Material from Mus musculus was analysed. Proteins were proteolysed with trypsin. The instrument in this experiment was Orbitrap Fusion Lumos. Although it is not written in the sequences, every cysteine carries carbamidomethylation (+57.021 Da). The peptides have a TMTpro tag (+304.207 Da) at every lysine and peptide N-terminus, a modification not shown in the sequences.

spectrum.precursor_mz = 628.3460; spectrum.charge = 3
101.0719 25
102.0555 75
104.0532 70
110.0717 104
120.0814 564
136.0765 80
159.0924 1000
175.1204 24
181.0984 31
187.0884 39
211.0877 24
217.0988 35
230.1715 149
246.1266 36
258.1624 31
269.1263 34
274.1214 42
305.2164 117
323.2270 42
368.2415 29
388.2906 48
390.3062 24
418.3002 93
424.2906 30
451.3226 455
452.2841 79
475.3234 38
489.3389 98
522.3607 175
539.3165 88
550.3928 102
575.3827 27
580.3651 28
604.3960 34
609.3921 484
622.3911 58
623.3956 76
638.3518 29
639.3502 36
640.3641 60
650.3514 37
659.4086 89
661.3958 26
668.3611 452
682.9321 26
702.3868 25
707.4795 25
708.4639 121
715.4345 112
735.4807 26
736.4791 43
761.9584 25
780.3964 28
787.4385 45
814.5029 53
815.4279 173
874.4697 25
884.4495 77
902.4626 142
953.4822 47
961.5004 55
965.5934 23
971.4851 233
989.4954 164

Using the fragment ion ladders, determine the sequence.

The precursor m/z of 628.3460 at charge 3+ translates to a neutral mass of 1882.016 Da.

y ladder as read from the C-terminus, with water plus a proton (19.018) as the base:
y1 451.3226: +432.3048 = K(+304.21)
y2 522.3607: +71.0381 = A
y3 609.3921: +87.0314 = S
y4 708.4639: +99.0718 = V
Difference between MH+ and the last y ion: 1174.56 = a gap (residues unknown)

b ions in order from the N-terminus, measured from a proton (1.007):
b1 452.2841: +451.2768 = F with the terminal +304.21
b2 539.3165: +87.0324 = S
b3 668.3611: +129.0446 = E
b4 815.4279: +147.0668 = F
b5 902.4626: +87.0347 = S
b6 989.4954: +87.0328 = S

Joining the ladders at b 989.4954 and y 708.4639: 186.07 = W

Spectrum assigned to FSEFSSWVSAK (calc. 1882.012 Da).

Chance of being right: 99%
Fragment annotation: 451.3226 -> y1, 522.3607 -> y2, 609.3921 -> y3, 708.4639 -> y4, 452.2841 -> b1, 539.3165 -> b2, 668.3611 -> b3, 815.4279 -> b4, 902.4626 -> b5, 989.4954 -> b6, 650.3514 -> b3-H2O, 884.4495 -> b5-H2O, 971.4851 -> b6-H2O, 424.2906 -> a1, 640.3641 -> a3, 787.4385 -> a4, 874.4697 -> a5, 961.5004 -> a6, 246.1266 -> int(SW-CO), 274.1214 -> int(SW), 102.0555 -> immonium E, 120.0814 -> immonium F, 159.0924 -> immonium W, 305.2164 -> intact tag